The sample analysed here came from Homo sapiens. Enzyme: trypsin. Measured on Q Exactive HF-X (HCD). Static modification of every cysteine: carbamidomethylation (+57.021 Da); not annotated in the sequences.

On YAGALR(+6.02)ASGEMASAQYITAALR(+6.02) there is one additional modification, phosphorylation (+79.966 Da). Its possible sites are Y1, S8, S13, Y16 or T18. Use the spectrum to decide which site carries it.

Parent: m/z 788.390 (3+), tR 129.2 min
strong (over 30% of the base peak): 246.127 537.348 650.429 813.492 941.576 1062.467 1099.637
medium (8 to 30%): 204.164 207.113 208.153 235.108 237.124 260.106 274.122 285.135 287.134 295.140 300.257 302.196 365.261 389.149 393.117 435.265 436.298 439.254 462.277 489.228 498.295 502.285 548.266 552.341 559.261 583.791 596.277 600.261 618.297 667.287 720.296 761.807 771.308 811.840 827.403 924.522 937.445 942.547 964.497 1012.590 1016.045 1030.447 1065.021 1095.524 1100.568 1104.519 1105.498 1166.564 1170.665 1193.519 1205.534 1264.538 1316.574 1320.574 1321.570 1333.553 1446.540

ion(s): b10 at 1062.467, y10 at 1099.637 and b12 at 1264.538 | fits: S8 | does not fit: S13. b2 at 235.108, y20^2 at 1065.021 and y21^2 at 1100.568 can be explained by S8 but not by Y1. On the basis of y7 at 813.492, b10 at 1062.467 and y10 at 1099.637, the site that fits is S8, not Y16. The modification is on S8: YAGALR(+6.02)AS(+79.97)GEMASAQYITAALR(+6.02).

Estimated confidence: near certain
Matched peaks:
813.492: y7
650.429: y6
537.348: y5
1099.637: y10
1062.467: b10
207.113: a2
436.298: y4
1012.590: y9
235.108: b2
924.522: y8-NH3
1016.045: y20-H3PO4^2
1264.538: b12
1065.021: y20^2
389.149: GEMA internal
1100.568: y21^2
1095.524: b11-H3PO4
365.261: y3
1193.519: b11
964.497: b10-H3PO4
1333.553: b13-H2O
274.122: b3-H2O
548.266: b11-H3PO4^2
462.277: y8-H2O^2
1166.564: b12-H3PO4
583.791: b12-H3PO4^2
667.287: b13-H2O^2
287.134: SAQ internal
1170.665: y11